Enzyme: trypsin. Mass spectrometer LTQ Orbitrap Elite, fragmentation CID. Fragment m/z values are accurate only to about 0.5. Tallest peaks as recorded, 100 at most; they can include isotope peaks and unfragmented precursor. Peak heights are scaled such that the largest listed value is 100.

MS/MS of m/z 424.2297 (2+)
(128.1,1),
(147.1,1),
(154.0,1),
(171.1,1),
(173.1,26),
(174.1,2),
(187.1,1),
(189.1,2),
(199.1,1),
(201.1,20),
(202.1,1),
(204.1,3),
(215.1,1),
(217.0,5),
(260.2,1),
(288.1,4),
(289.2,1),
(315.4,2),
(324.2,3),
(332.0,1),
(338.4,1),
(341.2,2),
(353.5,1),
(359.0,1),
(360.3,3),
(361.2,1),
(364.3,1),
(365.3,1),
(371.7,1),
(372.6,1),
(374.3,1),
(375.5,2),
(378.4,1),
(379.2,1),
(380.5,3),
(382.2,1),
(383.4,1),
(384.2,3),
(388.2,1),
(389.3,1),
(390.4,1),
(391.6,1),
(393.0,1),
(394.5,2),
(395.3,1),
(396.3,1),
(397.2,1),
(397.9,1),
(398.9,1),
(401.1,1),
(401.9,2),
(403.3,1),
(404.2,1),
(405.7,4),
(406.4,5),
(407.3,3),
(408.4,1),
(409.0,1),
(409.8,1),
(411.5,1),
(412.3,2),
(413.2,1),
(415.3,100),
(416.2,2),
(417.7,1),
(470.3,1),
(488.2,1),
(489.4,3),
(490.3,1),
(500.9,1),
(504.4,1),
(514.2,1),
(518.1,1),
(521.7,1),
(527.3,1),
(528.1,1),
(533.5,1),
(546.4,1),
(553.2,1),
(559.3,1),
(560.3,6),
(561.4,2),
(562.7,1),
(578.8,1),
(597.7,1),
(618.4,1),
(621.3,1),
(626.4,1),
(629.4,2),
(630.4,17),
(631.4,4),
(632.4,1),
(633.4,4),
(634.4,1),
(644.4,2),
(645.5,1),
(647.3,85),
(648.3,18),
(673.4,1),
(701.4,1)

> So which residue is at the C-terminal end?
K = lysine.

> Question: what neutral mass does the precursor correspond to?
M = (m/z − 1.00728) × 2 = 846.445 Da.

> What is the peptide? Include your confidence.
{"SLSAEGVGK": "99%"}

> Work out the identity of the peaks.
y2+ +GK 204.1
y4+ +GV 360.3
y5+ +E 489.4
y6+ +A 560.3
y7+ +S 647.3
y7++ 324.2
b2+ +SL 201.1
b3+ +S 288.1
b7+ 644.4
y7-NH3+ 630.4
a2+ 173.1
parent-H2O++ 415.3
y4+ iso1 361.2
y5+ iso1 490.3
y6+ iso1 561.4
y7-NH3+ iso1 631.4
b7+ iso1 645.5
y7+ iso1 648.3

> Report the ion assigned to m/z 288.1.
m/z 288.1 represents b3+, namely the first 3 residues (SLS), charge 1+.

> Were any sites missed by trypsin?
There are none.